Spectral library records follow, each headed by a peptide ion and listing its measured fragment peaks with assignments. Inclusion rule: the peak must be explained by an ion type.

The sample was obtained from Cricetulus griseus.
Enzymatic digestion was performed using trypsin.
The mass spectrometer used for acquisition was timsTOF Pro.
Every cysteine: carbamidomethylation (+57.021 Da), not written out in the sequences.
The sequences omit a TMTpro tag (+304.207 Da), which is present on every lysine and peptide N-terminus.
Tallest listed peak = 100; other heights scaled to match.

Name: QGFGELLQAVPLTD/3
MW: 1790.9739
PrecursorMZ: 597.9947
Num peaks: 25
120.082 64 F immonium
235.094 6 y2
312.192 5 int PLT
330.163 3 y3-H2O
355.235 1 int LLQ
405.280 2 a1
427.219 7 y4-H2O
433.273 10 b1
445.235 7 y4
473.268 2 b2-NH3
490.296 28 b2
609.370 8 a3
620.327 2 b3-NH3
637.360 21 b3
694.384 29 b4
795.429 18 a5
806.397 1 b5-NH3
823.424 100 b5
908.511 5 a6
918.491 2 b6-H2O
936.508 42 b6
1049.594 10 b7
1177.669 1 b8
1178.676 1 b8+i
1248.699 5 b9
Estimated confidence: 99%

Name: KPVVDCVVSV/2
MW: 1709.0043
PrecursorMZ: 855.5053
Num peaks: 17
118.087 2 y1
187.108 1 y2-H2O
205.115 3 y2
737.517 6 b1
905.633 1 a3
933.630 4 b3
973.495 2 y9
1032.705 6 b4
1147.736 16 b5
1279.772 7 a6
1307.760 28 b6
1378.833 11 a7
1406.828 57 b7
1505.896 53 b8
1574.918 6 b9-H2O
1592.928 21 b9
1710.004 100 prec
Estimated confidence: 99%